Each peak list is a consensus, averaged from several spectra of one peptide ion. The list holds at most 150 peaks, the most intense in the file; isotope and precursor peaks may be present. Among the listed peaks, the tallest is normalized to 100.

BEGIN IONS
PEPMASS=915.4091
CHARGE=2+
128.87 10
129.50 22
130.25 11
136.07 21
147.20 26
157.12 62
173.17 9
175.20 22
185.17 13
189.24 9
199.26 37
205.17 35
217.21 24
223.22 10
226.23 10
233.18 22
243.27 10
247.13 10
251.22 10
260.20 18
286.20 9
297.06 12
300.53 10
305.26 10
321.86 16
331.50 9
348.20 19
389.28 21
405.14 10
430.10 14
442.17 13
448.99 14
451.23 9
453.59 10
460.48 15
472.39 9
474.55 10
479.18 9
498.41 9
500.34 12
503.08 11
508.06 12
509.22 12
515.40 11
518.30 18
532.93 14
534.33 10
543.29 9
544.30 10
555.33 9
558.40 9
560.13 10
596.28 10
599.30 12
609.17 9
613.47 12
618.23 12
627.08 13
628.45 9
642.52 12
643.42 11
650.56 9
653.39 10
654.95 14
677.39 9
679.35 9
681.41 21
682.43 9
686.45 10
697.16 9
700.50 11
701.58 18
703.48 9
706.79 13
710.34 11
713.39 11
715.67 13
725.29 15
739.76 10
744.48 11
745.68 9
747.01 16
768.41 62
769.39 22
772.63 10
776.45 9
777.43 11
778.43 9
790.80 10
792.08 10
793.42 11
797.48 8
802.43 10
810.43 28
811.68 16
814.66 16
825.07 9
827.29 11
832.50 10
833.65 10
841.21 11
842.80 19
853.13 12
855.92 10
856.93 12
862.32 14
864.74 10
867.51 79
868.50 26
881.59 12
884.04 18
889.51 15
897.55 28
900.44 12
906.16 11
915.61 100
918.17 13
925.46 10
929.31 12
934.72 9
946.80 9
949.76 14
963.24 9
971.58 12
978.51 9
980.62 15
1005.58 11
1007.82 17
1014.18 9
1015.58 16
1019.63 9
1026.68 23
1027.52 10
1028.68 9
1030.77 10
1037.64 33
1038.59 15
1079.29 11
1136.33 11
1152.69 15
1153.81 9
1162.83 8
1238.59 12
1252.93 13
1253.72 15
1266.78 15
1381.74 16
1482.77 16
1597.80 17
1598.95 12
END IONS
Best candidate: TMDTDNDGIVSYEELK, 0.99
Chemical formula: C76H120N18O32S
Matched intensity: 27%
Order not fixed by the main ion series: T1-M2
Ions assigned: 147.20 y1; 260.20 y2; 389.28 y3; 518.30 y4; 681.41 y5; 768.41 y6; 867.51 y7; 980.62 y8; 1037.64 y9; 1152.69 y10; 1266.78 y11; 1381.74 y12; 1482.77 y13; 1597.80 y14; 233.18 b2; 348.20 b3; 793.42 b7; 243.27 y2-NH3; 500.34 y4-H2O; 1019.63 y9-H2O; 205.17 a2; 136.07 Imm-Y; 682.43 y5 M+1; 769.39 y6 M+1; 868.50 y7 M+1; 1038.59 y9 M+1; 1153.81 y10 M+1; 1598.95 y14 M+1

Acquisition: Taxonomy: Zea mays. The fragments were produced by HCD. Low-resolution MS/MS; allow 0.5 m/z on fragment masses.